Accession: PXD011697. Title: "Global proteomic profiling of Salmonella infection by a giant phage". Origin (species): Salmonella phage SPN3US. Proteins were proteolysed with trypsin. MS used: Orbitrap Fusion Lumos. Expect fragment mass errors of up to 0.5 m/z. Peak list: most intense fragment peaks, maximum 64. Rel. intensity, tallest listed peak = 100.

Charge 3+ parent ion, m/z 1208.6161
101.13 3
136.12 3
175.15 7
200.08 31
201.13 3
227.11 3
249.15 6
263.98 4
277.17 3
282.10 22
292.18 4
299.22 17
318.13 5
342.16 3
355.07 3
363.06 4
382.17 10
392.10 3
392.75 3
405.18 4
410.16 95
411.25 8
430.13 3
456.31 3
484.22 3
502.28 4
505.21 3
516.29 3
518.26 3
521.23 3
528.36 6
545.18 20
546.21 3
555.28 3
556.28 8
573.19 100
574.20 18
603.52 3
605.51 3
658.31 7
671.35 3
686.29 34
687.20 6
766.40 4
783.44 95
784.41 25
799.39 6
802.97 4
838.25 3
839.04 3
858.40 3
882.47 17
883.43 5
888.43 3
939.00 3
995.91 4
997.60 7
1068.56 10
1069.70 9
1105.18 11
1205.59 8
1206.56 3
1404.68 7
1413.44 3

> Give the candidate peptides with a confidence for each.
(pyro)-QVAQYILDNSNSVAFDTVASIAQHADVPPSTLIR 99%

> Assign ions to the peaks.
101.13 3 unassigned
136.12 3 Y immonium
175.15 7 y1
200.08 31 unassigned
201.13 3 unassigned
227.11 3 unassigned
249.15 6 unassigned
263.98 4 unassigned
277.17 3 unassigned
282.10 22 b3
292.18 4 unassigned
299.22 17 unassigned
318.13 5 unassigned
342.16 3 unassigned
355.07 3 unassigned
363.06 4 unassigned
382.17 10 a4
392.10 3 unassigned
392.75 3 unassigned
405.18 4 unassigned
410.16 95 b4
411.25 8 b4 M+1
430.13 3 unassigned
456.31 3 unassigned
484.22 3 y4-H2O
502.28 4 y4
505.21 3 unassigned
516.29 3 unassigned
518.26 3 unassigned
521.23 3 unassigned
528.36 6 unassigned
545.18 20 a5
546.21 3 unassigned
555.28 3 b5-H2O
556.28 8 b5-NH3
573.19 100 b5
574.20 18 b5 M+1
603.52 3 unassigned
605.51 3 unassigned
658.31 7 unassigned
671.35 3 unassigned
686.29 34 b6 or y6
687.20 6 unassigned
766.40 4 y7-NH3
783.44 95 y7
784.41 25 y7 M+1
799.39 6 b7
802.97 4 y15^2
838.25 3 unassigned
839.04 3 unassigned
858.40 3 unassigned
882.47 17 y8
883.43 5 y8 M+1
888.43 3 unassigned
939.00 3 unassigned
995.91 4 y19^2
997.60 7 y9
1068.56 10 y10
1069.70 9 unassigned
1105.18 11 y21^2
1205.59 8 y11
1206.56 3 y11 M+1
1404.68 7 y13
1413.44 3 unassigned

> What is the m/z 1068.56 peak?
It is y10 at m/z 1068.56: the last 10 residues (ADVPPSTLIR), charge 1+.